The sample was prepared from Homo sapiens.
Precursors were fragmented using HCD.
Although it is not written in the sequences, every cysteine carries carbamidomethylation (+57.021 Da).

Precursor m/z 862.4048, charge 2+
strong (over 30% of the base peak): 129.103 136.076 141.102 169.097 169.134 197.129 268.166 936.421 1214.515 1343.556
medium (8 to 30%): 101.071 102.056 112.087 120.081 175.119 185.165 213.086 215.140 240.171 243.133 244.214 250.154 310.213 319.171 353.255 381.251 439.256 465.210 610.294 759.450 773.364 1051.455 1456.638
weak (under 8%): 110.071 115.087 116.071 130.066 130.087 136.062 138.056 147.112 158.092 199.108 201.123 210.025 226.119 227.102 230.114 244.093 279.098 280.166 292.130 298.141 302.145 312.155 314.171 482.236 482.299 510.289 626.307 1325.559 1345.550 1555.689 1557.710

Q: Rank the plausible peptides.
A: APVLEYDYYGAYGSR (confidence 99%)

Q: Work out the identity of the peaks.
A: y1 +R (175.119), y3 +GS (319.171), y4 +Y (482.236), y6 +GA (610.294), y7 +Y (773.364), y8 +Y (936.421), y9 +D (1051.455), y10 +Y (1214.515), y11 +E (1343.556), y12 +L (1456.638), b2 +AP (169.097), b3 +V (268.166), b4 +L (381.251), b5 +E (510.289), y1-NH3 (158.092), y3-NH3 (302.145), y4-NH3 (465.210), b3-H2O (250.154), a2 (141.102), a3 (240.171), a4 (353.255), a5 (482.299), int PV-CO (169.134), int PV (197.129), int LE-CO (215.140), int LE (243.133), int YD (279.098), int YGA (292.130), int PVL (310.213), int PVLE (439.256), E immonium (102.056), R-NH3 immonium (112.087), Y immonium (136.076)

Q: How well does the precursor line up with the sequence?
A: Taking 862.4018 as the calculated m/z, the error equals +3.5 ppm.